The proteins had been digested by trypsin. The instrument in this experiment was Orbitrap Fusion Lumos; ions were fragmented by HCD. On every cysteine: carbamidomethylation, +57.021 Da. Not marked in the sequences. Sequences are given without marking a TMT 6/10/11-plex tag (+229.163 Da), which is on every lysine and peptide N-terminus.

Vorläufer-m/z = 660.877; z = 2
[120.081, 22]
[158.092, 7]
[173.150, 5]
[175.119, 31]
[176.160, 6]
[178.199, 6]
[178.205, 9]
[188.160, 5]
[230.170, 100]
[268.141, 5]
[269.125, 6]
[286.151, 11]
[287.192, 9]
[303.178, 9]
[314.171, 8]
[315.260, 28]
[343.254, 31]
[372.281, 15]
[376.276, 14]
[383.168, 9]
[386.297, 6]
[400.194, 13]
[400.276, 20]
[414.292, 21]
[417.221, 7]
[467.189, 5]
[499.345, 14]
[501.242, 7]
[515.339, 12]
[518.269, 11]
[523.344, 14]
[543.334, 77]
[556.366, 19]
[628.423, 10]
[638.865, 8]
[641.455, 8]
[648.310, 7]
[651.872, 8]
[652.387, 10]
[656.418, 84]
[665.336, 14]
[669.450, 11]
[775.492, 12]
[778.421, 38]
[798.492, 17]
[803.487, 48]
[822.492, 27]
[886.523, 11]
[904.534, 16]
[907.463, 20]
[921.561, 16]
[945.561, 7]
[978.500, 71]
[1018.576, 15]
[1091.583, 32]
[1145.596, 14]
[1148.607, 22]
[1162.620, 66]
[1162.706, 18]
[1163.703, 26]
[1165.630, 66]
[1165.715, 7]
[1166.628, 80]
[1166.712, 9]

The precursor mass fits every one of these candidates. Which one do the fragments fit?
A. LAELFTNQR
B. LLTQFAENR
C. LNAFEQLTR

LAELFTNQR, labeled A.

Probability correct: 0.99
Explained peaks: tag ion (230.170), b4 (656.418), b3 (543.334), y8 (978.500), b5 (803.487), y6 (778.421), y1 (175.119), b1 (343.254), a1 (315.260), imm F (120.081), b2 (414.292), y7 (907.463), b6 (904.534), b7 (1018.576), y5 (665.336), y3-NH3 (400.194), a5 (775.492), a3 (515.339), y2-NH3 (286.151), b6-H2O (886.523), y4 (518.269), a4 (628.423), y2 (303.178), int(AEL) (314.171), parent-H2O(2+) (651.872), y1-NH3 (158.092), y5-NH3 (648.310), y3 (417.221), y4-NH3 (501.242), a2 (386.297)
Looks chimeric with: GLVGIEFK (2+), giving y1 (376.276), b2 (400.276), b3 (499.345), y2 (523.344), b4 (556.366), y3 (652.387), b5 (669.450), b6 (798.492), y5 (822.492), y6 (921.561), b7 (945.561)